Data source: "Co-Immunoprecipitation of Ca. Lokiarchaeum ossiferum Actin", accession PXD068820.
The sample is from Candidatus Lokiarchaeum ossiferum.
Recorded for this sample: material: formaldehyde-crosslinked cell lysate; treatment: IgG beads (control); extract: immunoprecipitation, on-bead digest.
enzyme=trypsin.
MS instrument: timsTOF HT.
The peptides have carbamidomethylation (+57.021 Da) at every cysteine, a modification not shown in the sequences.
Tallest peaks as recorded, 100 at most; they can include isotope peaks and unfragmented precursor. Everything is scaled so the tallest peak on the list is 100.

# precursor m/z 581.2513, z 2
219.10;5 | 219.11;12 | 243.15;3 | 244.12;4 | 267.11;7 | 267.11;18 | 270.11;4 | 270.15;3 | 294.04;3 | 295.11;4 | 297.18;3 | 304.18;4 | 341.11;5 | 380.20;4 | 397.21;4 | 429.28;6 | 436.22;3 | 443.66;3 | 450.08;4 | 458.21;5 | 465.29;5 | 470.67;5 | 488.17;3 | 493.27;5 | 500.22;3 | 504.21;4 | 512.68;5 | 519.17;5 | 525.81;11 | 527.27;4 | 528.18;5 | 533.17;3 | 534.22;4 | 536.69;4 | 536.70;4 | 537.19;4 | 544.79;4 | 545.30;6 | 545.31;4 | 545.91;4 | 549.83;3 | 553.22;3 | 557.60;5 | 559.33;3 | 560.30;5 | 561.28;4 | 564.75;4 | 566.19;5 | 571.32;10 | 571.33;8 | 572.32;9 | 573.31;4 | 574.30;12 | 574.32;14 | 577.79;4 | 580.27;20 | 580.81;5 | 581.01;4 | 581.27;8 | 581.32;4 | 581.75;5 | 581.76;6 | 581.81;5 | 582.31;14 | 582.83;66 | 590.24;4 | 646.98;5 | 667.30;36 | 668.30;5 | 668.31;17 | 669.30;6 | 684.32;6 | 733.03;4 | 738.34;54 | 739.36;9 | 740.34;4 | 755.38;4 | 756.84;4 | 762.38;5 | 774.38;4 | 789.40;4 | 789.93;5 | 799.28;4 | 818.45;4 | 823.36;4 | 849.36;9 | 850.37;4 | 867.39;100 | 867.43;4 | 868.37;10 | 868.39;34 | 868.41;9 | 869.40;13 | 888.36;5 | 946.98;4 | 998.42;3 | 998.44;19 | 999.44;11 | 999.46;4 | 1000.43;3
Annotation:
ion	m/z
y7	667.30
y8	738.34
y9	867.39
y10	998.44
b2	295.11
y9-H2O	849.36
a2	267.11
y7 isotope	668.31
y9-H2O isotope	850.37
y9 isotope	868.39
y9 2nd isotope	869.40
y10 isotope	999.44
Candidate: YMEASGTSGMK
Assignment confidence: secure, 99%
Molecular formula: C47H76N12O18S2 | Theoretical neutral mass: 1160.4842 Da | Precursor error: +3.3 ppm | Bond coverage: 4 of 10 | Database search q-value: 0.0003 | Protein match: glycogen phosphorylase (NEF87_001504, A0ABY6HNY2) | Position in protein: 447-457 | Species: Candidatus Lokiarchaeum | Neutral mass: 1160.488 Da | Order not fixed by the main ion series: S5-K11